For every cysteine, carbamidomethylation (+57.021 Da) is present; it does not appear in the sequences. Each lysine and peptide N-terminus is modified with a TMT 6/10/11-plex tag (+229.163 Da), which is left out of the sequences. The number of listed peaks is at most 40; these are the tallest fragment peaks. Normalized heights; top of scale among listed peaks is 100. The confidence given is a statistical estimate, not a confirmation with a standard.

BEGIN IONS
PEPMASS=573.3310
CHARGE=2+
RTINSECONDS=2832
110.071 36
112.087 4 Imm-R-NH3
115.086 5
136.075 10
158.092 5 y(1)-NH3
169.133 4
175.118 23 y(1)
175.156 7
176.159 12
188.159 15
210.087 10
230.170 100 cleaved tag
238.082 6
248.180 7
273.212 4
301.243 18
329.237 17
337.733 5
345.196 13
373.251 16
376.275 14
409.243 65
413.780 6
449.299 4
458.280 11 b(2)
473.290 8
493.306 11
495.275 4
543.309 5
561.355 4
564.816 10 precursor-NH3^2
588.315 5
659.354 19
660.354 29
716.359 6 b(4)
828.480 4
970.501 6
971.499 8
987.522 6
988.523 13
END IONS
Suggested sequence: IDEEVRR
Probability: 0.90
Other candidates: none
PTMs: only the fixed ones | Precursor mass error: +6.2 ppm | Bond coverage: 3 of 6 | Protein match: Double-strand break repair protein MRE11 (MRE11, P49959) | Protein positions: 497-503 | Neutral mass: 1144.647 Da

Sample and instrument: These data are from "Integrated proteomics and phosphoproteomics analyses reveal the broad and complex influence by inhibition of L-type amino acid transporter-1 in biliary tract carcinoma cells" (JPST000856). Organism of origin: Homo sapiens. Experimental condition: strain: KKU-213; material: biliary tract cancer cells; extract: whole proteome. The peptides result from digestion with trypsin. MS/MS acquired on Q Exactive.